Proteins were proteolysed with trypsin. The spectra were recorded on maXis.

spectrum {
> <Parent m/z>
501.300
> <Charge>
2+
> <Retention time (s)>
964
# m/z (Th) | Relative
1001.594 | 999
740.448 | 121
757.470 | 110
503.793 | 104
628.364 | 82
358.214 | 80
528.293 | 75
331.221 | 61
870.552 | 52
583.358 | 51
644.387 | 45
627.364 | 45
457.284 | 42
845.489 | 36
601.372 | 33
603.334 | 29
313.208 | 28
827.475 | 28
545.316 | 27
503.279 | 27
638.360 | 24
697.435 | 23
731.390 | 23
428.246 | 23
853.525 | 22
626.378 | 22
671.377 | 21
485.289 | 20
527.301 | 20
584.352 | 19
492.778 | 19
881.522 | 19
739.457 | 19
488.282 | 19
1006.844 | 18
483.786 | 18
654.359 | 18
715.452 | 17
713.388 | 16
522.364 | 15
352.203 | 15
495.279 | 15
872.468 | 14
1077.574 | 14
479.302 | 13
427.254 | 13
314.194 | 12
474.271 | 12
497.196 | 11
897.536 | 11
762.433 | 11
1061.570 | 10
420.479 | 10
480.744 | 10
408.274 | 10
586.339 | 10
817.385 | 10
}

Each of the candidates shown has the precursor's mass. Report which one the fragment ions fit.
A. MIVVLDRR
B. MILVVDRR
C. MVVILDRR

B, i.e. MILVVDRR. Series b and y, matched ions: 5 for A, 9 for B and 4 for C.

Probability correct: 99%
Fragment matches: 313.208: y2-H2O, 314.194: y2-NH3, 331.221: y2, 358.214: b3, 427.254: int LVVD, 457.284: b4, 492.778: precursor-NH3(2+), 527.301: y4-H2O, 528.293: y4-NH3, 545.316: y4, 626.378: y5-H2O, 627.364: y5-NH3, 644.387: y5, 671.377: b6, 739.457: y6-H2O, 740.448: y6-NH3, 757.470: y6, 827.475: b7, 853.525: y7-NH3, 870.552: y7, 1001.594: precursor